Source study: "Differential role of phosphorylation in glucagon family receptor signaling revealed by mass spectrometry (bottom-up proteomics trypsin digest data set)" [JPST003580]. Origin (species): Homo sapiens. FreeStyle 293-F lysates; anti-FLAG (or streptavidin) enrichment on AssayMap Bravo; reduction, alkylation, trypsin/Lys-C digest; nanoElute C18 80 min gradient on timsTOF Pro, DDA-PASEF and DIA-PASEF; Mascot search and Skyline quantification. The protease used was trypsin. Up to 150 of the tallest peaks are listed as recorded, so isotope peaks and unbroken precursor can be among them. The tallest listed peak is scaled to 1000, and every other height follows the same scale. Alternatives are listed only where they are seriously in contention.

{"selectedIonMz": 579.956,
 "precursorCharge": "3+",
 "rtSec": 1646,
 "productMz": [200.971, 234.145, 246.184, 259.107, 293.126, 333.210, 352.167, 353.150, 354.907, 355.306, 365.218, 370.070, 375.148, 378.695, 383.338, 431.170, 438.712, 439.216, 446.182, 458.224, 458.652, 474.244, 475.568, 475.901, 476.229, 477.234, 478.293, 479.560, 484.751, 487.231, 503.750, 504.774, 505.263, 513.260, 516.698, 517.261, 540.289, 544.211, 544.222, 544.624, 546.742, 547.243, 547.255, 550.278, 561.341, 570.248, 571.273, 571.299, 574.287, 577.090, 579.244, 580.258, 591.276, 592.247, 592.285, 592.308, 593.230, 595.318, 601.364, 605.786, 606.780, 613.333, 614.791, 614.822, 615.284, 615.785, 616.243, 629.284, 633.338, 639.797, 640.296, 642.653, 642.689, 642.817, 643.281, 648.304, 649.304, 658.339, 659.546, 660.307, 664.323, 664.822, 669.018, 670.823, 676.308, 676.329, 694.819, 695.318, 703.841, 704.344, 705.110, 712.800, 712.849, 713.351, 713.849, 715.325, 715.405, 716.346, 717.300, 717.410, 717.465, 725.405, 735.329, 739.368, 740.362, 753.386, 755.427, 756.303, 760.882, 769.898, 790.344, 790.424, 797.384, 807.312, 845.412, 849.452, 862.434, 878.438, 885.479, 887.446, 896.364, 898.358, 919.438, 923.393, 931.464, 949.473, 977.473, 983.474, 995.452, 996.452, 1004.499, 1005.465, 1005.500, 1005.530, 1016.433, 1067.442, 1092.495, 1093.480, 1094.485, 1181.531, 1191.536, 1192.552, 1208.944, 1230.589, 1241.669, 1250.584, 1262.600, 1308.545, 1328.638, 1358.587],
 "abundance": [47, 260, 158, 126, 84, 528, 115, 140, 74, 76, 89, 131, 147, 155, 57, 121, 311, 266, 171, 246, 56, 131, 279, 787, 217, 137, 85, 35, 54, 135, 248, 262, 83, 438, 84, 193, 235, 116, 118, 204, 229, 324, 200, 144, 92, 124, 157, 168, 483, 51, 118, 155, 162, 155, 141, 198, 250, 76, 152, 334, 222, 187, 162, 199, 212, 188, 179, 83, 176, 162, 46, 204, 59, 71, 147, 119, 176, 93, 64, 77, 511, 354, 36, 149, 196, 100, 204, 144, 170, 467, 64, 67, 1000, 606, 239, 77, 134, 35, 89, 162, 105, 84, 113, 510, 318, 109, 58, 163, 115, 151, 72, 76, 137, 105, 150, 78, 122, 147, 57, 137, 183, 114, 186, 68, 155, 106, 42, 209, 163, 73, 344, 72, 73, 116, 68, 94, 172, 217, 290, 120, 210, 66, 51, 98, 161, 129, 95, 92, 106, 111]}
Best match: EALPVSHGAHFSGDVSK
Estimated probability: 99%
Close rivals: none close
Formula: C76H116N22O25 | Taxon: Homo sapiens | Precursor neutral mass: 1736.846 Da | Termini: one end was not made by the enzyme | Order not shown by the fragments: E1-A2, G8-A9, F11-S12, G13-D14, S16-K17
Assignments: y2 234.15; y3 333.21; y5 505.26; y7 739.37; y8(2+) 438.71; y10 1004.50; y11(2+) 571.27; y12(2+) 614.79; y13(2+) 664.32; y14(2+) 712.85; y14(3+) 475.57; y15(3+) 513.26; b9 862.43; y12-H2O(2+) 605.79; y14-H2O(2+) 703.84; y14-NH3(2+) 704.34; y15-NH3(2+) 760.88; precursor-NH3(3+) 574.29; y8(2+) 13C 439.22; y13(2+) 13C 664.82; y14(2+) 13C 713.35; y14(2+) 13C2 713.85; y10 13C 1005.50